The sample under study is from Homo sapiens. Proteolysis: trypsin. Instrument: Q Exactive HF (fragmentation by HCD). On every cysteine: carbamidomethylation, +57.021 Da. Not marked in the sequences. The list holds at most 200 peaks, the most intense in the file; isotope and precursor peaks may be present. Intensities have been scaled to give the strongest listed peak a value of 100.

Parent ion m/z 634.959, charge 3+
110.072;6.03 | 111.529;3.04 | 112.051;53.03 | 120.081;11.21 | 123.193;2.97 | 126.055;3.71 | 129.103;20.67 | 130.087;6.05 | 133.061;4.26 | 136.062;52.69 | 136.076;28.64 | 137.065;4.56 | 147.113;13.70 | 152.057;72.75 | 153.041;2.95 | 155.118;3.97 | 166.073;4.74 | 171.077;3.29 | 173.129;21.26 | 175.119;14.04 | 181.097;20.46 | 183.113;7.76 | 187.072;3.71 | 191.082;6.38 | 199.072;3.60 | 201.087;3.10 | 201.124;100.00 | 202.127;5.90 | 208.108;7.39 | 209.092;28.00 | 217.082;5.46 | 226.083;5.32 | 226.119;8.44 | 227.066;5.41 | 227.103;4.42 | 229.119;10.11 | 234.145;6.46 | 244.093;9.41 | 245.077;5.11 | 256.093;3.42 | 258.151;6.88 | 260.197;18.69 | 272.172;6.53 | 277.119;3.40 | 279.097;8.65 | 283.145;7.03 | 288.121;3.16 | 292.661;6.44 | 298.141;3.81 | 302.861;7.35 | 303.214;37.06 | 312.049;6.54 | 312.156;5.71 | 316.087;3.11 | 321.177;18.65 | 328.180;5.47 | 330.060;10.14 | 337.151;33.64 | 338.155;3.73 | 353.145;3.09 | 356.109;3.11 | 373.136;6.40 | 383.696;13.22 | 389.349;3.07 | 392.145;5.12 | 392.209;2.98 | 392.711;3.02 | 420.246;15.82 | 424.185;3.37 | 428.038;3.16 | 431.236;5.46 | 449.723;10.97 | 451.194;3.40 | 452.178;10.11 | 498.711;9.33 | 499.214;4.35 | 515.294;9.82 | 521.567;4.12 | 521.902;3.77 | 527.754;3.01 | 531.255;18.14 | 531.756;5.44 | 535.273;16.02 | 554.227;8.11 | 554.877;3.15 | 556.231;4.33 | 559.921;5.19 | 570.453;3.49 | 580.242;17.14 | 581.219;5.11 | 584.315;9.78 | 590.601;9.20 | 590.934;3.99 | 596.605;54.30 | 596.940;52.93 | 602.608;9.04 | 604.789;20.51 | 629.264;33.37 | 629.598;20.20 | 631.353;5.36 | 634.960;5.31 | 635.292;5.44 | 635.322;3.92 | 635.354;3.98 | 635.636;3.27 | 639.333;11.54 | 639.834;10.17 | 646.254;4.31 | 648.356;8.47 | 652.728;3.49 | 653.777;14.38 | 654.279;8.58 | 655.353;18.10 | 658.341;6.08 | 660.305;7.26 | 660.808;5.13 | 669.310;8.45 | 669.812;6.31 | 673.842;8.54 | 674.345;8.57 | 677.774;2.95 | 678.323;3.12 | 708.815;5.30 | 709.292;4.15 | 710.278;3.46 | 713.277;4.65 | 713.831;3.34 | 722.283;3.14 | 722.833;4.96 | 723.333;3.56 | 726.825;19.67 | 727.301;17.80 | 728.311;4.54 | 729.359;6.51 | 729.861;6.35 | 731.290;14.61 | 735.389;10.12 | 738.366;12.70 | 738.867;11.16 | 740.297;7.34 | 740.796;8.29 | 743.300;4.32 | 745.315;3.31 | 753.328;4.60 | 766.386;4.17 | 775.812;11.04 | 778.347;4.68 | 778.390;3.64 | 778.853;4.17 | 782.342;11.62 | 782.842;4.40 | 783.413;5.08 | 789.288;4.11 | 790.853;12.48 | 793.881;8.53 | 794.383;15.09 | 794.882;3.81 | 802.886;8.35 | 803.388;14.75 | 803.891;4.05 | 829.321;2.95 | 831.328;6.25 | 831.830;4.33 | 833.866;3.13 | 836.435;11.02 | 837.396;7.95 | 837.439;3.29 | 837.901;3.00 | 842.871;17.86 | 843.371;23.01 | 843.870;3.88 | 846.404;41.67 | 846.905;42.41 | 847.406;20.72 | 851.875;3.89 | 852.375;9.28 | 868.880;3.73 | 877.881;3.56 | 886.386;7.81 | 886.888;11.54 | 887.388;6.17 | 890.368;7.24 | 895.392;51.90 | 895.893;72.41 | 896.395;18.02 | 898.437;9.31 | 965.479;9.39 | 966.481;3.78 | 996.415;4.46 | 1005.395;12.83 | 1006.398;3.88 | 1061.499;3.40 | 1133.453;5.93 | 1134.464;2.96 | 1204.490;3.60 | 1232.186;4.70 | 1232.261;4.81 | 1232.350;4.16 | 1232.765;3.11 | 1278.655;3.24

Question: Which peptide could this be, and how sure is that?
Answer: LSEES[Phospho]PSKETSLDVSSK (95%)

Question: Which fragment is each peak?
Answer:
| m/z | ion |
|---|---|
| 147.113 | y1 |
| 234.145 | y2 |
| 321.177 | y3 |
| 420.246 | y4 |
| 535.273 | y5 |
| 648.356 | y6 |
| 735.389 | y7 |
| 836.435 | y8 |
| 965.479 | y9 |
| 639.333 | y12++ |
| 722.833 | y13++ |
| 851.875 | y15++ |
| 895.392 | y16++ |
| 201.124 | b2 |
| 129.103 | y1-H2O |
| 130.087 | y1-NH3 |
| 673.842 | y13-H3PO4++ |
| 713.831 | y13-H2O++ |
| 738.366 | y14-H3PO4++ |
| 778.347 | y14-H2O++ |
| 802.886 | y15-H3PO4++ |
| 842.871 | y15-H2O++ |
| 846.404 | y16-H3PO4++ |
| 886.386 | y16-H2O++ |
| 183.113 | b2-H2O |
| 312.156 | b3-H2O |
| 173.129 | a2 |
| 634.960 | precursor+++ |
| 202.127 | b2 iso1 |
| 635.292 | precursor+++ iso1 |
| 639.834 | y12++ iso1 |
| 674.345 | y13-H3PO4++ iso1 |
| 723.333 | y13++ iso1 |
| 738.867 | y14-H3PO4++ iso1 |
| 778.853 | y14-H2O++ iso1 |
| 803.388 | y15-H3PO4++ iso1 |
| 803.891 | y15-H3PO4++ iso2 |
| 837.439 | y8 iso1 |
| 843.371 | y15-H2O++ iso1 |
| 843.870 | y15-H2O++ iso2 |
| 846.905 | y16-H3PO4++ iso1 |
| 847.406 | y16-H3PO4++ iso2 |
| 886.888 | y16-H2O++ iso1 |
| 887.388 | y16-H2O++ iso2 |
| 895.893 | y16++ iso1 |
| 896.395 | y16++ iso2 |
| 966.481 | y9 iso1 |